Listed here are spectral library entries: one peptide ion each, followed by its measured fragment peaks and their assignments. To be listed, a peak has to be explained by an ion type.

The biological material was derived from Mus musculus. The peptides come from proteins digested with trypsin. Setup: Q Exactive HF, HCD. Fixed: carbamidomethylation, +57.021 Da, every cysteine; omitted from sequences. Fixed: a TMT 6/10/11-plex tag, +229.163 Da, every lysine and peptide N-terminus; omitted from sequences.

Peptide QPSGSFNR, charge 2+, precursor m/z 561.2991
- 120.081 (39.9) immonium F
- 158.093 (18.8) y1-NH3
- 175.119 (45.7) y1
- 185.092 (4.9) int PS
- 224.103 (5.6) int PSG-H2O
- 230.170 (100.0) whole tag
- 242.114 (4.5) int PSG
- 262.119 (4.2) int FN
- 272.135 (17.4) y2-NH3
- 289.162 (4.1) y2
- 329.146 (9.5) int PSGS
- 330.234 (54.1) a1
- 358.229 (54.1) b1
- 436.230 (3.8) y3
- 476.214 (3.3) int PSGSF
- 523.262 (2.2) y4
- 542.314 (6.3) b3
- 563.257 (3.4) y5-NH3
- 580.284 (4.4) y5
- 590.258 (4.5) int PSGSFN
- 599.336 (7.7) b4
- 658.372 (10.1) a5
- 667.317 (7.3) y6
- 668.356 (4.3) b5-H2O
- 686.367 (17.9) b5
- 746.359 (5.5) y7-H2O
- 747.341 (13.5) y7-NH3
- 764.369 (41.7) y7
- 805.441 (3.9) a6
- 833.434 (4.4) b6
Confidence: 99%